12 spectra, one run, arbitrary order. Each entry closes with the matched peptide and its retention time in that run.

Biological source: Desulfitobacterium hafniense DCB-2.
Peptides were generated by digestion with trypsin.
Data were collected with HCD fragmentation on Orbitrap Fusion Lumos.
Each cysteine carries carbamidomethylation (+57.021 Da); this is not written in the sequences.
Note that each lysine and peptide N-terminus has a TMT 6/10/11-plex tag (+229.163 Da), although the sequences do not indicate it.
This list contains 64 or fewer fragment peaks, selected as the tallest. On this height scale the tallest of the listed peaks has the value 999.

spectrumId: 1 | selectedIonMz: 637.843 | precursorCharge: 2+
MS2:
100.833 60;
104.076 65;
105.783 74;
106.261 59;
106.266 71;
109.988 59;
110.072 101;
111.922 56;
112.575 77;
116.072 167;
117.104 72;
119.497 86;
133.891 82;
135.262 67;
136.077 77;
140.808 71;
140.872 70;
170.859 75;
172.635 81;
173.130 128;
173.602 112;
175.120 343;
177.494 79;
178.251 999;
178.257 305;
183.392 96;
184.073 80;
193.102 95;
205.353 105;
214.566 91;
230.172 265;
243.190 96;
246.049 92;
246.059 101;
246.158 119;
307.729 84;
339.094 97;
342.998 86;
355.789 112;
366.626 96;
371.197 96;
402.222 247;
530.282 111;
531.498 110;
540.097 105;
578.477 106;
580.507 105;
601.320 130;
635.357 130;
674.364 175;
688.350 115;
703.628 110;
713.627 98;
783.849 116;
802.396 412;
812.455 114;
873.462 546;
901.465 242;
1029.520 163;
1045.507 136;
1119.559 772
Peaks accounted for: 873.46: y8, 802.40: b6, 175.12: y1, 230.17: whole tag, 402.22: b2, 901.47: b7, 674.36: y6, 1029.52: b8, 601.32: b4, 246.16: y2, 688.35: b5, 530.28: b3
Interpretation: GDQASNVQAR
Confidence: very high, 99%
tR = 40.4 min

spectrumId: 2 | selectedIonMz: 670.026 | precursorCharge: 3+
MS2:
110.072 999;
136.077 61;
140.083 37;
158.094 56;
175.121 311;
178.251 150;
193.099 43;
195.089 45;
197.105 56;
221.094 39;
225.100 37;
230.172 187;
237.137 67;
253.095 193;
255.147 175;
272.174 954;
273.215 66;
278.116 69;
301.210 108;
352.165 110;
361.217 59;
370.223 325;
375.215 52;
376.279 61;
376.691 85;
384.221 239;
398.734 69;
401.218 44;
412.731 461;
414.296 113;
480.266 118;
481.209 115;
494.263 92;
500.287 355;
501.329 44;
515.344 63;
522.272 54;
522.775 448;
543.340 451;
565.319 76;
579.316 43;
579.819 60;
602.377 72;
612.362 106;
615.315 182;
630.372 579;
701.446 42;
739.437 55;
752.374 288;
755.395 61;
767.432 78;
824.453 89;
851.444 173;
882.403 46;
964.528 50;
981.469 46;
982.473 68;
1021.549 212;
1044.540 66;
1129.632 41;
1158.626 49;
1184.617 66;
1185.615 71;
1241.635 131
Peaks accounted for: 110.07: imm. H, 272.17: y2, 630.37: b4, 412.73: b6++, 543.34: b3, 522.78: b8++, 500.29: y4, 175.12: y1, 752.37: y6, 384.22: b5++, 1021.55: y9, 253.10: internal-HD, 230.17: whole tag, 615.32: y5, 255.15: y2-NH3, 851.44: y7, 1241.64: y11, 481.21: internal-HDVE, 414.30: b2, 352.17: internal-VHD, 301.21: b1, 612.36: b4-H2O, 494.26: b7++, 824.45: b6, 376.69: y6++, 767.43: b5, 602.38: a4, 1185.62: y10 13C, 278.12: internal-GYG, 237.14: internal-VH, 1044.54: b8, 1184.62: y10, 273.22: a1, 515.34: a3, 136.08: imm. Y, 579.82: b9++ 13C, 158.09: y1-NH3, 197.11: internal-SH-CO, 739.44: a5, 375.22: b5-H2O++, 964.53: y8, 195.09: internal-HG, 401.22: y3, 193.10: internal-GY-CO, 579.32: b9++, 221.09: internal-GY, 225.10: internal-SH
Interpretation: AIESHGYGLVHDVEPR
Confidence: very high, 99%
Likely interfering peptide: GITISTSHVEYETANR/3 at m/z 669.69, with 501.33: b3, 701.45: b5, 882.40: y7, 981.47: y8
tR = 70.0 min

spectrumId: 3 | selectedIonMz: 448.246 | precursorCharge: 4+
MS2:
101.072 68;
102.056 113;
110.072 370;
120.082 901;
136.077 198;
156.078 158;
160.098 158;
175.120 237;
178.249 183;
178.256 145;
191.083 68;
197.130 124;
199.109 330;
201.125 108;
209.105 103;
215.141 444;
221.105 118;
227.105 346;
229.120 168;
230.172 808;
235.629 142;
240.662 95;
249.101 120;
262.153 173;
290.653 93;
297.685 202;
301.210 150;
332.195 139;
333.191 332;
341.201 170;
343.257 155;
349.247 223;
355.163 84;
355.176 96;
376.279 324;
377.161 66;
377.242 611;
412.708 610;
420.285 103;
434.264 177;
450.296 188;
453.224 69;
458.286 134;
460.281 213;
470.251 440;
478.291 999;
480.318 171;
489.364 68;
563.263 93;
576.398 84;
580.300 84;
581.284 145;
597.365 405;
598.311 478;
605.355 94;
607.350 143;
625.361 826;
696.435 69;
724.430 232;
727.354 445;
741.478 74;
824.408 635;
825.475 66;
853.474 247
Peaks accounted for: 478.29: b2, 120.08: imm. F, 625.36: b3, 230.17: whole tag, 824.41: y7, 377.24: b1, 412.71: y7++, 598.31: y5, 727.35: y6, 470.25: y4, 597.37: a3, 110.07: imm. H, 227.11: internal-PE, 333.19: y3, 199.11: internal-PE-CO, 853.47: b5, 175.12: y1, 724.43: b4, 349.25: a1, 460.28: b2-H2O, 450.30: a2, 262.15: y2, 229.12: internal-VE, 581.28: y5-NH3, 607.35: b3-H2O, 235.63: y4++, 102.06: imm. E, 201.13: internal-VE-CO, 209.11: internal-HA, 355.18: y6-H2O++, 290.65: y5-H2O++, 563.26: internal-PEQHA, 580.30: y5-H2O, 355.16: internal-PEQ, 453.22: y4-NH3, 696.44: a4, 101.07: imm. Q, 825.48: a5
Interpretation: FTFVEIPEQHASR
Confidence: very high, 99%
tR = 90.2 min

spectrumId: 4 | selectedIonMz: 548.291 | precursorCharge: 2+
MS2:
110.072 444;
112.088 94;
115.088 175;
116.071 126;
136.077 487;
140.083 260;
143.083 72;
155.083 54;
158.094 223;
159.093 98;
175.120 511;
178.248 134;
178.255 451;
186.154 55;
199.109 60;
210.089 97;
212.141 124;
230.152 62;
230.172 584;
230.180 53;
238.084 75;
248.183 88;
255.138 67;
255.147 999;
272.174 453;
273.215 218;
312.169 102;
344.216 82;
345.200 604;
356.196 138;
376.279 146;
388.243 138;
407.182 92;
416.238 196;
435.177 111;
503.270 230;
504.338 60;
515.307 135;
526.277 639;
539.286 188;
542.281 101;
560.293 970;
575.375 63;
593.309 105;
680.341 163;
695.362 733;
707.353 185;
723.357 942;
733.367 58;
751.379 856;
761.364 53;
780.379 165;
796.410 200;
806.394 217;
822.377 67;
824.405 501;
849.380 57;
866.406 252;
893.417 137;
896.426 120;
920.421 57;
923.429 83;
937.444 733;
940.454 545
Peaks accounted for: 255.15: y2-NH3, 560.29: b4, 723.36: b5, 751.38: y7, 695.36: a5, 345.20: b1, 230.17: whole tag, 175.12: y1, 824.41: b6, 136.08: imm. Y, 272.17: y2, 503.27: b3, 158.09: y1-NH3, 806.39: b6-H2O, 796.41: a6, 416.24: b2, 539.29: precursor-H2O++, 680.34: y6, 356.20: y3-NH3, 388.24: a2, 593.31: y5, 542.28: b4-H2O, 112.09: imm. R-NH3, 199.11: internal-TP, 733.37: y7-H2O
Interpretation: DASGYTPR
Confidence: very high, 99%
tR = 49.9 min

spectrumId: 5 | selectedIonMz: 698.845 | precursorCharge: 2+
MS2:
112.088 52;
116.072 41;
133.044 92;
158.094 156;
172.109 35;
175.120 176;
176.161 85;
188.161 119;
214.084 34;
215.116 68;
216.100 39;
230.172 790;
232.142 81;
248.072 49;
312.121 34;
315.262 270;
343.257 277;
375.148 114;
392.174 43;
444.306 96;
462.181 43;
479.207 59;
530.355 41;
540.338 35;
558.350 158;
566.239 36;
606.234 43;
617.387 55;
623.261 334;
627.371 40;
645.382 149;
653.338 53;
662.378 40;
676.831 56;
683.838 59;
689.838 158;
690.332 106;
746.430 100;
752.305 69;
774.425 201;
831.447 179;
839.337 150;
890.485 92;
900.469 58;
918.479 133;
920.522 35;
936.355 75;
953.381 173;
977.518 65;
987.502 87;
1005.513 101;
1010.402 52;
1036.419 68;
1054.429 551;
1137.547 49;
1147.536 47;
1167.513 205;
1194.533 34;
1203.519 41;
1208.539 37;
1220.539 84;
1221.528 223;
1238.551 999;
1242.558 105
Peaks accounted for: 230.17: whole tag, 1054.43: y10, 623.26: y6, 343.26: b1, 315.26: a1, 774.43: b5, 831.45: b6, 175.12: y1, 953.38: y9, 689.84: precursor-H2O++, 558.35: b3, 158.09: y1-NH3, 839.34: y8, 645.38: b4, 918.48: b7, 375.15: y3-NH3, 690.33: precursor-NH3++, 1005.51: b8, 746.43: a5, 444.31: b2, 890.49: a7, 133.04: imm. C(cam), 987.50: b8-H2O, 232.14: y2, 936.36: y9-NH3, 752.31: y7, 215.12: y2-NH3, 1036.42: y10-H2O, 977.52: a8, 479.21: y4, 900.47: b7-H2O, 617.39: a4, 112.09: imm. R-NH3, 248.07: internal-SC, 1147.54: b9-H2O, 606.23: y6-NH3, 462.18: y4-NH3, 392.17: y3, 530.36: a3, 627.37: b4-H2O, 216.10: internal-TN, 566.24: y5, 540.34: b3-H2O
Interpretation: LTNSEGSSCGR
Confidence: very high, 99%
tR = 48.4 min

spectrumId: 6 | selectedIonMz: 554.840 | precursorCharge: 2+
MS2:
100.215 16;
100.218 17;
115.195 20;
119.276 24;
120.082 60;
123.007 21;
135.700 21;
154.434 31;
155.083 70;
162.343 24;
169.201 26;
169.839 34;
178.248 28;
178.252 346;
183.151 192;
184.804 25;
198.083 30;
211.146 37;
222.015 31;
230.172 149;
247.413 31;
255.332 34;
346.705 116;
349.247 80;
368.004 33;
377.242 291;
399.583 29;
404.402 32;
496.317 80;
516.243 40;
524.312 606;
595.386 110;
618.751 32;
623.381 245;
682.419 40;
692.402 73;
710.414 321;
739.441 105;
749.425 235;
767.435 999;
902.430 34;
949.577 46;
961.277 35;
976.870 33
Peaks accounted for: 767.44: b5, 524.31: b2, 710.41: b4, 377.24: b1, 623.38: b3, 749.43: b5-H2O, 183.15: internal-PI-CO, 230.17: whole tag, 595.39: a3, 739.44: a5, 349.25: a1, 496.32: a2, 692.40: b4-H2O, 155.08: internal-GP, 120.08: imm. F, 682.42: a4, 211.15: internal-PI
Interpretation: FFVSGPIL
Confidence: high, 95%
tR = 126.2 min

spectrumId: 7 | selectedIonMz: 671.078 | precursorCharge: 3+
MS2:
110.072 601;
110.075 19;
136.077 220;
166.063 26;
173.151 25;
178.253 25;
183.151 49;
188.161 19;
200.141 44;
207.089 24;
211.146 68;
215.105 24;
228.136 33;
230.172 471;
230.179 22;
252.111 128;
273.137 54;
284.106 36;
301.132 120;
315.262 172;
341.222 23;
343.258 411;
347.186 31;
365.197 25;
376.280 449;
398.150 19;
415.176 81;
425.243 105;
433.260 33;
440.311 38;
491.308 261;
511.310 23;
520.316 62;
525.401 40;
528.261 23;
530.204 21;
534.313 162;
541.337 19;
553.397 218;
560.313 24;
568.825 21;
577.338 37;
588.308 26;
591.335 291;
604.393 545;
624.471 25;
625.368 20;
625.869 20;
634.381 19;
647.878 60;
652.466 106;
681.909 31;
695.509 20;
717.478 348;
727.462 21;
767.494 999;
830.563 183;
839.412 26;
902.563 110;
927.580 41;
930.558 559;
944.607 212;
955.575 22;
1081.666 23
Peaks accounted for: 767.49: b5, 110.07: imm. H, 930.56: b6, 604.39: y3, 230.17: whole tag, 376.28: y1, 343.26: b1, 717.48: y4, 591.34: b8++, 491.31: y2, 136.08: imm. Y, 553.40: b3, 944.61: y6, 830.56: y5, 315.26: a1, 534.31: b7++, 252.11: internal-HN, 301.13: internal-YH, 902.56: a6, 652.47: b4, 425.24: internal-PLVD, 415.18: internal-YHN, 211.15: internal-PL, 647.88: b9++, 273.14: internal-YH-CO, 183.15: internal-PL-CO, 200.14: internal-NL-CO, 927.58: y6-NH3, 525.40: a3, 440.31: b2, 228.14: internal-NL, 588.31: internal-PLVDY, 365.20: internal-HNL, 624.47: a4, 215.11: internal-VD, 1081.67: y7, 528.26: internal-YHNL, 341.22: internal-NLI, 530.20: internal-DYHN, 541.34: y7++
Interpretation: LPLVDYHNLILDK
Confidence: very high, 99%
tR = 109.9 min

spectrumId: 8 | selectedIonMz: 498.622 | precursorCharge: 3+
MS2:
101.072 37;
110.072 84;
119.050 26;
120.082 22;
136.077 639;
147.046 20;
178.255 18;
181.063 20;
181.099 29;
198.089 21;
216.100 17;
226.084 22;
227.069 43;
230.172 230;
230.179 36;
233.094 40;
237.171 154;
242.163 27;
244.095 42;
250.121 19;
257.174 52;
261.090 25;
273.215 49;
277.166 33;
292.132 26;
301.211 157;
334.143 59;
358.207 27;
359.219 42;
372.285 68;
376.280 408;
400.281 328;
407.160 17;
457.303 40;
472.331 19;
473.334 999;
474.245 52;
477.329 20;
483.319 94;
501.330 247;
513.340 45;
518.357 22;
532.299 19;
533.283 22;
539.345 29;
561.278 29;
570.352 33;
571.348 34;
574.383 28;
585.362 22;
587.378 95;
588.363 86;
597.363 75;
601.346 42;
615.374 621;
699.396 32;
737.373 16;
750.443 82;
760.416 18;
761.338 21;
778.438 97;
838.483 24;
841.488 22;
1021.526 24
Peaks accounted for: 473.33: y2, 136.08: imm. Y, 615.37: b4, 376.28: y1, 400.28: b2, 501.33: b3, 230.17: whole tag, 301.21: b1, 237.17: y2++, 778.44: b5, 587.38: a4, 483.32: b3-H2O, 588.36: y3, 750.44: a5, 597.36: b4-H2O, 372.29: a2, 273.22: a1, 244.10: internal-QD, 101.07: imm. Q, 570.35: y3-H2O, 699.40: y4-NH3, 292.13: internal-YQ, 1021.53: b7, 198.09: internal-TN-H2O, 216.10: internal-TN, 407.16: internal-YQD
Interpretation: AVTNYQDPK
Confidence: very high, 99%
tR = 63.8 min

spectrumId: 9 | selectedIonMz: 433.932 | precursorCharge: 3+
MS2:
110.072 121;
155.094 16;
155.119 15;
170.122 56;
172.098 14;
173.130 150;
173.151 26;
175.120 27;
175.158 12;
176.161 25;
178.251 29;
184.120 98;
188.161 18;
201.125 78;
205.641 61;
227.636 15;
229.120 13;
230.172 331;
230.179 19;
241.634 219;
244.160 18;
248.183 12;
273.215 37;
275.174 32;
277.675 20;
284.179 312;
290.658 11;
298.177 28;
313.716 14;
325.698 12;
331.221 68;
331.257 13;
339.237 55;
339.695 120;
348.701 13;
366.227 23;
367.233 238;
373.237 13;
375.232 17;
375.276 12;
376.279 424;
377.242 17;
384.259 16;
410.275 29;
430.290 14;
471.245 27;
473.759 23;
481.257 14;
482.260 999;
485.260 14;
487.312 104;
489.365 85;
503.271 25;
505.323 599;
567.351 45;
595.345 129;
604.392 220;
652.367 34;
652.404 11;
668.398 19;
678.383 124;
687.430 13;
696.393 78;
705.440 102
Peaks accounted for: 482.26: b2, 505.32: y2, 376.28: y1, 230.17: whole tag, 367.23: b1, 604.39: y3, 241.63: b2++, 173.13: internal-TV-CO, 595.35: b3, 678.38: b4-H2O, 110.07: imm. H, 339.70: b4-H2O++, 487.31: y2-H2O, 705.44: y4, 184.12: b1++, 201.13: internal-TV, 696.39: b4, 339.24: a1, 567.35: a3, 298.18: b3++, 668.40: a4, 244.16: y2-H2O++, 687.43: y4-H2O, 348.70: b4++, 229.12: internal-DI
Interpretation: HDITVEK
Confidence: high, 95%
tR = 59.6 min

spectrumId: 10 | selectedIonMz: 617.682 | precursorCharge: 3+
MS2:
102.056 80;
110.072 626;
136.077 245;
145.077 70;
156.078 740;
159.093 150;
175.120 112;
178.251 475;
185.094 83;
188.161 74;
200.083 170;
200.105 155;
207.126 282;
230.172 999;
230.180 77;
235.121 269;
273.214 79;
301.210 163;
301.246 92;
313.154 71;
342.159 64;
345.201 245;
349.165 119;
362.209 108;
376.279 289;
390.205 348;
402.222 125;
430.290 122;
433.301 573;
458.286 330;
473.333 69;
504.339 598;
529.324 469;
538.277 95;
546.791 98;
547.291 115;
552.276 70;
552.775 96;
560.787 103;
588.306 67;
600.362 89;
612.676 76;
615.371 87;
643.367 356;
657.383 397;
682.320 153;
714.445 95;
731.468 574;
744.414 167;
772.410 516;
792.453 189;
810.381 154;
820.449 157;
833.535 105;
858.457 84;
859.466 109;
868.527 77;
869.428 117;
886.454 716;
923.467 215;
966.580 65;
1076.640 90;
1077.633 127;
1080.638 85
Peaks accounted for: 230.17: whole tag, 886.45: b6, 110.07: imm. H, 504.34: y3, 731.47: y5, 433.30: y2, 772.41: b5, 529.32: b3, 643.37: b4, 458.29: b2, 376.28: y1, 207.13: internal-PH-CO, 235.12: internal-PH, 345.20: b1, 744.41: a5, 430.29: a2, 349.17: internal-NPH, 869.43: b6-NH3, 560.79: b8++, 552.78: b8-NH3++ 13C, 714.45: y5-NH3, 615.37: a4, 858.46: a6, 102.06: imm. E, 868.53: y6, 552.28: b8-NH3++
Interpretation: DLANENPHNLAGK
Confidence: very high, 99%
tR = 66.8 min

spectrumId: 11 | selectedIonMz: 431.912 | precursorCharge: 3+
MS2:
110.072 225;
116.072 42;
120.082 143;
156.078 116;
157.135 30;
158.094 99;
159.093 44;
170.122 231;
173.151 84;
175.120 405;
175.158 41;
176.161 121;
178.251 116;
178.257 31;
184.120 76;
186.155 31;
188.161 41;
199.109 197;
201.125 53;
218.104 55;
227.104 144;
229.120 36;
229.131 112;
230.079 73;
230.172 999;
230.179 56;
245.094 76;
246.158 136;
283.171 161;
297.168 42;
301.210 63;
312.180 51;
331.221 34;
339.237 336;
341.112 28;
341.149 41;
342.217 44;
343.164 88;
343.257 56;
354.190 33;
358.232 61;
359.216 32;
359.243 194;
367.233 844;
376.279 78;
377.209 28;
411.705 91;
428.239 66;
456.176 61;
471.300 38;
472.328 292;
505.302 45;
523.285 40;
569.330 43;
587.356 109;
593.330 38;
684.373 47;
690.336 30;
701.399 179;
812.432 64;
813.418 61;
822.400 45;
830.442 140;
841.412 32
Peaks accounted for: 230.17: whole tag, 367.23: b1, 175.12: y1, 339.24: a1, 472.33: y4, 110.07: imm. H, 199.11: internal-PE-CO, 359.24: y3, 701.40: y6, 227.10: internal-PE, 830.44: y7, 246.16: y2, 229.13: y2-NH3, 587.36: y5, 158.09: y1-NH3, 411.71: b5++, 343.16: internal-NDL, 184.12: b1++, 230.08: internal-ND, 812.43: y7-H2O, 813.42: y7-NH3, 456.18: internal-PEND, 201.13: internal-DL-CO, 684.37: y6-NH3, 822.40: b5, 342.22: y3-NH3, 297.17: b3++, 341.15: internal-PEN, 593.33: b3, 229.12: internal-DL, 354.19: b4++
Interpretation: HPENDLLAR
Confidence: very high, 99%
tR = 57.9 min

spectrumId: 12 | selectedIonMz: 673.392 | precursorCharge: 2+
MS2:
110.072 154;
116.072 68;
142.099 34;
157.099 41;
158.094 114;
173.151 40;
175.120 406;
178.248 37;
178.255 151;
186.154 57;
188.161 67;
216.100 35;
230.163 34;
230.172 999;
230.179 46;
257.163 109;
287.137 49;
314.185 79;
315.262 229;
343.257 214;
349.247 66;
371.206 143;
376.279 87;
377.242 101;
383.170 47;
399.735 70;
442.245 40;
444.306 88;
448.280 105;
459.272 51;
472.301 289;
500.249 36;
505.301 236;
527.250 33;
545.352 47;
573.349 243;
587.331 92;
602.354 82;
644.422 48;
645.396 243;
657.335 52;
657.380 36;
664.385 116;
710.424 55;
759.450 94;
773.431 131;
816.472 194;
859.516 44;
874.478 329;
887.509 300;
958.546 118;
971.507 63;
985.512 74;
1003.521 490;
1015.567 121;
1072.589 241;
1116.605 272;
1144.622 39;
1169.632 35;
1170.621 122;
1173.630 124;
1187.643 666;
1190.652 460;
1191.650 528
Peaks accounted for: 230.17: whole tag, 1003.52: y11, 175.12: y1, 874.48: y10, 887.51: b7, 472.30: b2, 573.35: b3, 1072.59: b10, 315.26: a1, 343.26: b1, 816.47: b6, 371.21: y4-NH3, 773.43: y9, 1015.57: b9, 958.55: b8, 664.39: precursor-H2O++, 158.09: y1-NH3, 257.16: y2-NH3, 759.45: b5, 587.33: y7, 444.31: a2, 314.19: y3-NH3, 985.51: y11-H2O, 657.34: y8-NH3, 459.27: y5, 287.14: internal-SGAA, 545.35: a3, 859.52: a7, 157.10: internal-GV, 442.25: y5-NH3, 216.10: internal-SGA
Interpretation: LETVSGAAGGVR
Confidence: very high, 99%
tR = 70.4 min